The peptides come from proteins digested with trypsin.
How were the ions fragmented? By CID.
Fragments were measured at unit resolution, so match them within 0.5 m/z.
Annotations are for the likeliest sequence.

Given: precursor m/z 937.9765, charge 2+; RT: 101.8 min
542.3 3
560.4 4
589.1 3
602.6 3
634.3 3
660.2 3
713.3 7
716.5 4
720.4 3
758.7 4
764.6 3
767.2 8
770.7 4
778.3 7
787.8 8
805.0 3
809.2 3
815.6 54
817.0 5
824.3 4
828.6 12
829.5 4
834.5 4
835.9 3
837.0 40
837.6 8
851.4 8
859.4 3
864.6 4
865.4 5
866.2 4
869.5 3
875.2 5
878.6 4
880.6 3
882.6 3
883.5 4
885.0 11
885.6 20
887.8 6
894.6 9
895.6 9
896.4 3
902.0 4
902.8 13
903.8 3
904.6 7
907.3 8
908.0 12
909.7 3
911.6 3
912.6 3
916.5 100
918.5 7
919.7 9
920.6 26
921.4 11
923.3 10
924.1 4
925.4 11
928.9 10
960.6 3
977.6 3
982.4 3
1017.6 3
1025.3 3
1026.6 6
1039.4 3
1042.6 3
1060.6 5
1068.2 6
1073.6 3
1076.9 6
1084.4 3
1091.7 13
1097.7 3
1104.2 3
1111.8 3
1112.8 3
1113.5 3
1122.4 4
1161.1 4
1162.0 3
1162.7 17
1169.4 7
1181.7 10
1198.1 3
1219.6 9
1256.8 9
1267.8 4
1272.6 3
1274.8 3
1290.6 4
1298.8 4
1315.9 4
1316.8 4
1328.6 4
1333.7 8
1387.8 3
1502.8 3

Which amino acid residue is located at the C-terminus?
K, that is, lysine.

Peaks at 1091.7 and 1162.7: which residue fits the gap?
Taking the difference yields 71.0, in agreement with alanine (A), residue mass 71.0.

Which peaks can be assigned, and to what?
815.6 is y7; 1091.7 is y9; 1162.7 is y10; 837.0 is y14++; 894.6 is y15++; 542.3 is b5; 713.3 is b6; 1060.6 is b9; 1274.8 is b11; 1387.8 is b12; 1502.8 is b13; 911.6 is y8-NH3; 1073.6 is y9-H2O; 885.6 is y15-H2O++; 1042.6 is b9-H2O; 1256.8 is b11-H2O; 928.9 is parent-H2O++

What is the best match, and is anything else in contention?
SDPNQK[+43.0058]AYITLLDEPK (0.90)

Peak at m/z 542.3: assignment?
The annotation at m/z 542.3 is b5, which stands for the first 5 residues (SDPNQ), charge 1+.

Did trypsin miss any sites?
Zero missed sites.